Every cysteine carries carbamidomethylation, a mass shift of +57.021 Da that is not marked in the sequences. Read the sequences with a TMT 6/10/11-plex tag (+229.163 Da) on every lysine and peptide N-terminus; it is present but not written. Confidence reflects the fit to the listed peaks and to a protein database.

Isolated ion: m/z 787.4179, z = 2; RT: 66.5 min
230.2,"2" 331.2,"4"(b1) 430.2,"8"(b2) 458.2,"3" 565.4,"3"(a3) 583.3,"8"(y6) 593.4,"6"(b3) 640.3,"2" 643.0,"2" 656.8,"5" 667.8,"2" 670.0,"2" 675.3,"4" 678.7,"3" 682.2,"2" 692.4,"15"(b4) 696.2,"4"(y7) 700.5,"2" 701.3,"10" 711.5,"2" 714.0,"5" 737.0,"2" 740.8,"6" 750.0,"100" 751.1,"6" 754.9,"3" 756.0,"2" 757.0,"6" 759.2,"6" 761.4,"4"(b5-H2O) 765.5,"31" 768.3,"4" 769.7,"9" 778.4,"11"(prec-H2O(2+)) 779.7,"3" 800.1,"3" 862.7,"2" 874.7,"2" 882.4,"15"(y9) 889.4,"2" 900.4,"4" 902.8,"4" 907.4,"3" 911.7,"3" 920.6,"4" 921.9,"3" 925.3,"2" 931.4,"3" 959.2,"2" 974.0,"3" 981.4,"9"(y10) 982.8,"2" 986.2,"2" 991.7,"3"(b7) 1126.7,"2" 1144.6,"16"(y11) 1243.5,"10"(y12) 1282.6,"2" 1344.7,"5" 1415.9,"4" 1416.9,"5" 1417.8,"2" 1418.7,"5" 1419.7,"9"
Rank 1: TVYVSVLPTTADG plus a sodium ion in place of a proton (+21.982 Da), site not determined
Confidence: 0.90
Not ruled out: none found
Species: Mus musculus; Measured neutral mass: 1572.821 Da

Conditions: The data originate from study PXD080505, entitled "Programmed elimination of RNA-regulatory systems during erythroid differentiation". Species listed for the study: Homo sapiens and Mus musculus. Conditions of this sample: material: sorted blood reticulocytes; method: TMT multiplexed, SPS-MS3 with FAIMS; fraction: BPRP fraction 08. Enzyme used for proteolysis: trypsin. Precursors were fragmented using CID. Expect fragment mass errors of up to 0.5 m/z.